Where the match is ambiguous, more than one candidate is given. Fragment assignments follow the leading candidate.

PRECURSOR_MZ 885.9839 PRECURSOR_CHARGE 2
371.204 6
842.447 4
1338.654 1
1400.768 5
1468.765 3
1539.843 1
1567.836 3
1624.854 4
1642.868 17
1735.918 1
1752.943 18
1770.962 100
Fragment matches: 1400.768 = y13+ | 371.204 = b3+ +RVD | 1468.765 = b13+ | 1567.836 = b14+ +V | 1624.854 = b15+ +G | 1338.654 = b12-NH3+ | 1539.843 = a14+ | 1770.962 = precursor+
Hits:
1) RVDGERPANFNVLVGK [probable, 90%]
Modified residues: none
Observed mass: 1769.953 Da
Order not shown by the fragments: R1-D3, G4-L13

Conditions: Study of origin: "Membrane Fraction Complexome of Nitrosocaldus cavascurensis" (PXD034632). Organism(s): Candidatus Nitrosocaldus cavascurensis. The study investigates the subunit composition of the archaeal ammonia monooxygenase (AMO) complex using blue-native PAGE complexome profiling of membrane protein complexes. This dataset covers the thermophilic ammonia-oxidizing archaeon Nitrosocaldus cavascurensis, grown as a bioreactor batch culture; selected gel bands from one membrane preparation were analysed by mass spectrometry. Sample conditions: material: cell membrane fraction; medium: freshwater medium with 1 mM ammonium chloride and 1 mM pyruvate; setting: bioreactor batch culture at 68 °C, pH 7.0; extract: n-dodecyl-beta-D-maltoside solubilized membrane proteins, blue-native PAGE gel bands. Protease used: trypsin. Spectrometer: Q Exactive HF. Fragment m/z values are singly charged equivalents where a charge could be assigned, and as recorded otherwise.